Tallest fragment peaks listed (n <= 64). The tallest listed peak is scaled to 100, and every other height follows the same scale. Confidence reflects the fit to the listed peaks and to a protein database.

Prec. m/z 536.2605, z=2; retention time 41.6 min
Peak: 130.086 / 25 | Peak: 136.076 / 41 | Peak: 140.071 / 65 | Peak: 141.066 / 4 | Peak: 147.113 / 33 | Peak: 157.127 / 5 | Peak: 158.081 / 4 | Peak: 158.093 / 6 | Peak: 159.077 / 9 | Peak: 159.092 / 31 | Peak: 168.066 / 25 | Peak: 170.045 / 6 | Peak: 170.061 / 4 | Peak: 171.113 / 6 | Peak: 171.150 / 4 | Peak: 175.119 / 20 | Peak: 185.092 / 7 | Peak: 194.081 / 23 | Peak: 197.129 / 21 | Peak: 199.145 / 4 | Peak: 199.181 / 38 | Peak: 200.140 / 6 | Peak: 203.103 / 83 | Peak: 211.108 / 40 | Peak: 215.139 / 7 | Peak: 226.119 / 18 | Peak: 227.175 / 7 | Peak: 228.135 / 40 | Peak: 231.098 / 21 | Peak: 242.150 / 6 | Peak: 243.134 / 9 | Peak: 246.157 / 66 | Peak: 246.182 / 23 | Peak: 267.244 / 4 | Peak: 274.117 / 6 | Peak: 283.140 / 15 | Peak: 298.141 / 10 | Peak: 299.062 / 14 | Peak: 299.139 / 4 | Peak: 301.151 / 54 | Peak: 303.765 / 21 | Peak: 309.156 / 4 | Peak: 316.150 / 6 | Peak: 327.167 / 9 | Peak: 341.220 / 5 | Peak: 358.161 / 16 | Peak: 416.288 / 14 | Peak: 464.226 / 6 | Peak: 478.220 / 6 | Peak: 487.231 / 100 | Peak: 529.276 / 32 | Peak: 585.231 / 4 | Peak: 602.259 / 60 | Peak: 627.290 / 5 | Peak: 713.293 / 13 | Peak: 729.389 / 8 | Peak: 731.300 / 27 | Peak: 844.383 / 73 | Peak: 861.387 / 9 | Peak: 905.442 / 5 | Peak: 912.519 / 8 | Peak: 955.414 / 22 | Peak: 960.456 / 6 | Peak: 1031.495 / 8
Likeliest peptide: VQLEDWN(-17.03)GK [moderate]
Neutral mass: 1070.506 Da
Interpreted peaks: y1-NH3 = 130.086, y1 = 147.113, immonium W = 159.092, a2 = 200.140, b2-NH3 = 211.108, internal-LE-CO = 215.139, b2 = 228.135, internal-QL = 242.150, internal-LE = 243.134, y3-H2O = 283.140, y3 = 301.151, b3 = 341.220, internal-LED = 358.161, y4 = 487.231, y5-NH3 = 585.231, y5 = 602.259, y6-H2O = 713.293, y6 = 731.300, y7 = 844.383, y8-NH3 = 955.414

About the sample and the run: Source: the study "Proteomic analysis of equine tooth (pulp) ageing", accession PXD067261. Organism of origin: Equus caballus. The sample: material: dental pulp of cheek tooth; extract: guanidine hydrochloride extract. Digestion was done with trypsin. Recorded on Q Exactive HF.